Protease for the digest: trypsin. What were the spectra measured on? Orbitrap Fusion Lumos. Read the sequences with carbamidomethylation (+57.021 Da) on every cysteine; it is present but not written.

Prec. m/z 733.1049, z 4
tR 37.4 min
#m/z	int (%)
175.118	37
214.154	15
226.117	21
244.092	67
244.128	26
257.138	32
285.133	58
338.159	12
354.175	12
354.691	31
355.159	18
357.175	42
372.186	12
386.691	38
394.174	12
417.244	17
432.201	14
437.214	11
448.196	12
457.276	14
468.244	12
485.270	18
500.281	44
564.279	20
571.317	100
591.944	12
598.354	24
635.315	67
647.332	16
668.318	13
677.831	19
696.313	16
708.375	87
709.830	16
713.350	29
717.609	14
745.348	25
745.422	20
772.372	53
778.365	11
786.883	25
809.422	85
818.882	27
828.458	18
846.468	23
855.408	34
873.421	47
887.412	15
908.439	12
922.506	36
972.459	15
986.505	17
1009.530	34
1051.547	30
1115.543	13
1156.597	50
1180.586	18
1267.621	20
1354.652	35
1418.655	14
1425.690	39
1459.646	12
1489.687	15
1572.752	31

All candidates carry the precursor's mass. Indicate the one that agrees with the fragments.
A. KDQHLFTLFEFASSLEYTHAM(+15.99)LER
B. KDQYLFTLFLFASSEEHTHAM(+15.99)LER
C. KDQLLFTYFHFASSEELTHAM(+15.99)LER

Best fit: C
Matching the b and y ions to the spectrum gives 11 for A, 14 for B and 27 for C.

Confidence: 0.99
Fragment matches:
175.118  y(1)
226.117  b(2)-H2O
244.092  int(DQ)
244.128  b(2)
257.138  int(FH-CO)
285.133  int(FH)
354.175  b(3)-H2O
354.691  y(6)-CH4SO++
355.159  b(3)-NH3
357.175  int(DQL)
372.186  b(3)
386.691  y(6)++
417.244  y(3)
432.201  int(FHF)
437.214  y(7)++
448.196  int(YFH)
457.276  a(4)
468.244  b(4)-NH3
485.270  b(4)
500.281  y(4)-CH4SO
564.279  y(4)
571.317  y(5)-CH4SO
591.944  y(15)+++
598.354  b(5)
635.315  y(5)
647.332  b(10)++
677.831  y(12)-CH4SO++
708.375  y(6)-CH4SO
709.830  y(12)++
713.350  y(13)-CH4SO++
745.348  y(13)++
745.422  b(6)
772.372  y(6)
786.883  y(14)-CH4SO++
809.422  y(7)-CH4SO
818.882  y(14)++
828.458  b(7)-H2O
846.468  b(7)
855.408  y(7)-H2O
873.421  y(7)
887.412  y(15)++
922.506  y(8)-CH4SO
972.459  b(16)++
986.505  y(8)
1009.530  b(8)
1051.547  y(9)-CH4SO
1115.543  y(9)
1156.597  b(9)
1180.586  y(10)-CH4SO
1267.621  y(11)-CH4SO
1354.652  y(12)-CH4SO
1418.655  y(12)
1425.690  y(13)-CH4SO
1489.687  y(13)
1572.752  y(14)-CH4SO